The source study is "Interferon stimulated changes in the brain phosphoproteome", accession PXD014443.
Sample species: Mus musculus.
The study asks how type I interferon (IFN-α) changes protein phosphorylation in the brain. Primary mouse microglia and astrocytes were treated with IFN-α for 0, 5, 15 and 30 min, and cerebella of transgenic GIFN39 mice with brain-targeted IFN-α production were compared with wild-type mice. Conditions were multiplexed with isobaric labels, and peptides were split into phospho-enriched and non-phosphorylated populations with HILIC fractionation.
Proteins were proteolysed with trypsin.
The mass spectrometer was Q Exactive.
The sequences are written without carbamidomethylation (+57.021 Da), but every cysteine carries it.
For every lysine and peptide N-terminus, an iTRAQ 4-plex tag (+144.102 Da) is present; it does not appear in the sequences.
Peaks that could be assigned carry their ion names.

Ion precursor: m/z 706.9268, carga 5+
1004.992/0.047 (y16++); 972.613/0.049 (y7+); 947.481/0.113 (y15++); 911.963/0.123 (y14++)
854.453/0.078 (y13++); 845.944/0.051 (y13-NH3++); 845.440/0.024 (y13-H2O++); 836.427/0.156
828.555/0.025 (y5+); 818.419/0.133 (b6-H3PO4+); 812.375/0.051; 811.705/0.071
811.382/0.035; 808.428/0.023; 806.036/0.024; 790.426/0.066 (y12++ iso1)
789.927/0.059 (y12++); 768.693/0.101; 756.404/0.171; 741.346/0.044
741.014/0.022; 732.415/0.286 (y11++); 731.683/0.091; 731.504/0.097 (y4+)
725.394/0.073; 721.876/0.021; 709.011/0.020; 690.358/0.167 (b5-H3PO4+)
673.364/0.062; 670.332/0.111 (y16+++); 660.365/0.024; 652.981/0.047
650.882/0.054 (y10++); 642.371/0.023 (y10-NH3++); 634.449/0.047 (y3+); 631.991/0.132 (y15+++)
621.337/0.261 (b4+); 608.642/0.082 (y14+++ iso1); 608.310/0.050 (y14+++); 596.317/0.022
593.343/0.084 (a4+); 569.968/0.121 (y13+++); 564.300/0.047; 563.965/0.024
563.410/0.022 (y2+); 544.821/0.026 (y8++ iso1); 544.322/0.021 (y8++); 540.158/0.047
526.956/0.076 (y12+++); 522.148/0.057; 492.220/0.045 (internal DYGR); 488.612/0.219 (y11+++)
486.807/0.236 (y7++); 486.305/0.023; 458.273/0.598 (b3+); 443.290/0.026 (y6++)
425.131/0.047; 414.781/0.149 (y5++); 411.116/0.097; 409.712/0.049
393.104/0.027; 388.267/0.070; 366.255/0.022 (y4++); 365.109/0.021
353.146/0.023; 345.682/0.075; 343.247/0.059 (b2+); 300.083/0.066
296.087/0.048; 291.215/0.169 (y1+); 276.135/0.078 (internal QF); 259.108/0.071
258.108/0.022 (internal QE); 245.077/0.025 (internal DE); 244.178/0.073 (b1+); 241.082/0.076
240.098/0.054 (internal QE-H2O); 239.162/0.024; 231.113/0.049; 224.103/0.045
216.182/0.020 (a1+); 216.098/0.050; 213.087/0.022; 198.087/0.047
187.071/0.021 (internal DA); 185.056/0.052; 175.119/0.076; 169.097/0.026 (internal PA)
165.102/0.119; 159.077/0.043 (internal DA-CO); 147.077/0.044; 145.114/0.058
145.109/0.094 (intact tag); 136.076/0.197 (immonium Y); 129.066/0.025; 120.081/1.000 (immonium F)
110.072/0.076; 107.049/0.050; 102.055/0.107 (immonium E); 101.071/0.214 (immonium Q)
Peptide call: VVDYS(ph)QFQESDDADEDYGRDSGPPAKK (60%); else VVDYSQFQES(ph)DDADEDYGRDSGPPAKK (35%)
Protein match: Nuclear ubiquitous casein and cyclin-dependent kinase substrate 1 (Nucks1, Q80XU3)